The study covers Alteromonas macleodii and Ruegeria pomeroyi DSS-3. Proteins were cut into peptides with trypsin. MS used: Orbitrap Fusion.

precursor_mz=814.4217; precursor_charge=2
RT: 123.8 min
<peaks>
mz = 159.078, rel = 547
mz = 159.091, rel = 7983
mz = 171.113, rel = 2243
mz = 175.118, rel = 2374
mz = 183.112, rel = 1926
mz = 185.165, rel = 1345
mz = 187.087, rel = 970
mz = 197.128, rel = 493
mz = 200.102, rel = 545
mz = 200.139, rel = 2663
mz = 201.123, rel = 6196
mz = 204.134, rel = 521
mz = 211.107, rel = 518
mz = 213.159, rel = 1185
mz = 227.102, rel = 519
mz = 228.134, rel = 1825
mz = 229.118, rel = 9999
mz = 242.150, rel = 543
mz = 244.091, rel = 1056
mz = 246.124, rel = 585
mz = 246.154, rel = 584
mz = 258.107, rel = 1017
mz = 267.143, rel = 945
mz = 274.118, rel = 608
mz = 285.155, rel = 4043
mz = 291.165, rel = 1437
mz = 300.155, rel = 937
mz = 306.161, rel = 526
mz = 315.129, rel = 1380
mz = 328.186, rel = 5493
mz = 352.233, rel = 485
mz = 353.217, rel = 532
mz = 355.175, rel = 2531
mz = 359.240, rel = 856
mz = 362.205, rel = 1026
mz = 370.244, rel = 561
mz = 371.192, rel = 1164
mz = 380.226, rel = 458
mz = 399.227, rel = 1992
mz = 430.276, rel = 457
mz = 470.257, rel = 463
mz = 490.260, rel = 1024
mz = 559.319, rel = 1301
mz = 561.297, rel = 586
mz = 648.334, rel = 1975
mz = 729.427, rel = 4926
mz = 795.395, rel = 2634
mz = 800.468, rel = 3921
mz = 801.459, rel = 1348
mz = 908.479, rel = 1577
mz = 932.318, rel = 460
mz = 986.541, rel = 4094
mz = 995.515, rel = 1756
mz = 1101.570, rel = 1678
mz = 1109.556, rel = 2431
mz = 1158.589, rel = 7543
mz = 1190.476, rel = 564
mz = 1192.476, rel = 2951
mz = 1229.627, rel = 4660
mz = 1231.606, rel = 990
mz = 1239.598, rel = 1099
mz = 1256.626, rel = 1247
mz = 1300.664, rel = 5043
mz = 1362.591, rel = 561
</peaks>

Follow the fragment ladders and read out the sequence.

Precursor: m/z 814.4217; charge: 2+; neutral mass: 1626.829 Da.

y series, reading in from the C-terminus, initial value water plus a proton (19.018):
y1 175.118: +156.100 = R
y2 246.154: +71.036 = A
y3 359.240: +113.086 = L/I
y4 430.276: +71.036 = A
y5 559.319: +129.043 = E
y7 729.427: +170.108 = a mass that would fit A + V, or G + L/I
y8 800.468: +71.041 = A
y9 986.541: +186.073 = W
y10 1101.570: +115.029 = D
y11 1158.589: +57.019 = G
y12 1229.627: +71.038 = A
y13 1300.664: +71.037 = A
From the end of the y ladder to the whole peptide (MH+): 327.17 = an unread stretch

In the b series, reading runs from the N-terminus and begins at a proton (1.007):
b2 229.118: +228.111 = a mass that would fit D + L/I, or E + V, or M + P
b3 328.186: +99.068 = V
b4 399.227: +71.041 = A
b5 470.257: +71.030 = A

That gives <gap 228.111>VAAGDWA<gap 170.108>EALAR; these steps do not settle the rest. Leu and Ile weigh the same, so both are written L.

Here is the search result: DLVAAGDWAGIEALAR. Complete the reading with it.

- DL: calculated 228.111, observed 228.111
- GI: calculated 170.106, observed 170.108
Peptide mass: 1626.837 Da (calculated).

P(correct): 99%
Interpreted peaks: immonium W = 159.091 | VA internal = 171.113 | y1 = 175.118 | LV-CO internal = 185.165 | AAG internal = 200.102 | a2 = 201.123 | b2-H2O = 211.107 | LV internal = 213.159 | b2 = 229.118 | VAA internal = 242.150 | AGD internal = 244.091 | y2 = 246.154 | GIE internal = 300.155 | AAGD internal = 315.129 | b3 = 328.186 | y3 = 359.240 | AGIE internal = 371.192 | b4 = 399.227 | y4 = 430.276 | b5 = 470.257 | y5 = 559.319 | y7 = 729.427 | y8 = 800.468 | y9 = 986.541 | y10 = 1101.570 | y11 = 1158.589 | y12 = 1229.627 | y13 = 1300.664
Apparently also in the isolation window: VSWFNSLFSAQASGK, charge 2, m/z 814.90; its peaks: y2 = 204.134 | y3 = 291.165 | y4 = 362.205 | y5 = 490.260 | y6 = 561.297 | y7 = 648.334 | y8 = 795.395 | y9 = 908.479 | y10 = 995.515 | y11 = 1109.556 | y12 = 1256.626